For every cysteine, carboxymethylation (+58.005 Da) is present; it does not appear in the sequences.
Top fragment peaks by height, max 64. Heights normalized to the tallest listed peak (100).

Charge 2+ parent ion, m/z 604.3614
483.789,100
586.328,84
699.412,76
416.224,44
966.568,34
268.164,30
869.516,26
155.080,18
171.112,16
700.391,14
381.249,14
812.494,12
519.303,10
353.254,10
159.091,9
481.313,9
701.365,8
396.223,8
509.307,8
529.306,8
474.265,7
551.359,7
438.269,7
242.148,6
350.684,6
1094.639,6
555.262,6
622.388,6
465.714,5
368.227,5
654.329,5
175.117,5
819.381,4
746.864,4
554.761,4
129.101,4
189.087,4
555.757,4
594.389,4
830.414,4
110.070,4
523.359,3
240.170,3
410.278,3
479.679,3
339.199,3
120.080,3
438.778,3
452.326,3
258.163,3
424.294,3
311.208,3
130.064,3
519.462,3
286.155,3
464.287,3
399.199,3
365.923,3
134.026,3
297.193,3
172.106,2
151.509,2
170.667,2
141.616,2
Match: LGAPGILGLPGSR [99%]
Mods: none
Chemical formula: C54H94N16O15
Mass error: -0.2 ppm
Explained intensity: 76%
Protein: Collagen alpha-2(I) chain (COL1A2, P08123)
Protein positions: 867-879
Protein's organism: Homo sapiens
Assigned peaks:
483.789,100 <y10(2+)>
586.328,84 <y6>
699.412,76 <y7>
416.224,44 <y4>
966.568,34 <y10>
268.164,30 <int(PGI)>
869.516,26 <y9>
155.080,18 <int(PG)>
171.112,16 <b2>
700.391,14 <?>
381.249,14 <int(PGIL)>
812.494,12 <y8>
519.303,10 <y11(2+)>
353.254,10 <?>
159.091,9 <?>
481.313,9 <a6>
701.365,8 <?>
396.223,8 <b5>
509.307,8 <b6>
529.306,8 <y5>
474.265,7 <?>
551.359,7 <?>
438.269,7 <int(PGILG)>
242.148,6 <b3>
350.684,6 <?>
1094.639,6 <y12>
555.262,6 <?>
622.388,6 <b7>
465.714,5 <?>
368.227,5 <a5>
654.329,5 <?>
175.117,5 <y1>
819.381,4 <?>
746.864,4 <?>
554.761,4 <?>
129.101,4 <?>
189.087,4 <?>
555.757,4 <?>
594.389,4 <?>
830.414,4 <?>
110.070,4 <?>
523.359,3 <?>
240.170,3 <?>
410.278,3 <?>
479.679,3 <?>
339.199,3 <b4>
120.080,3 <?>
438.778,3 <?>
452.326,3 <?>
258.163,3 <?>
424.294,3 <?>
311.208,3 <a4>
130.064,3 <?>
519.462,3 <?>
286.155,3 <?>
464.287,3 <?>
399.199,3 <y4-NH3>
365.923,3 <?>
134.026,3 <?>
297.193,3 <?>
172.106,2 <?>
151.509,2 <?>
170.667,2 <?>
141.616,2 <?>

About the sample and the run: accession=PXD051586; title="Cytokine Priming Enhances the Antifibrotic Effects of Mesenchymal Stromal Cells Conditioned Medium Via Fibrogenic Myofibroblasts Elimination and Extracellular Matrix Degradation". Origin (species): Homo sapiens. Sample details: strain: adipose-derived mesenchymal stromal cells; material: conditioned medium; treatment: none (resting); extract: proteins retained on 3 kDa filter. The peptides come from proteins digested with trypsin. Note that the instrument was Orbitrap Fusion.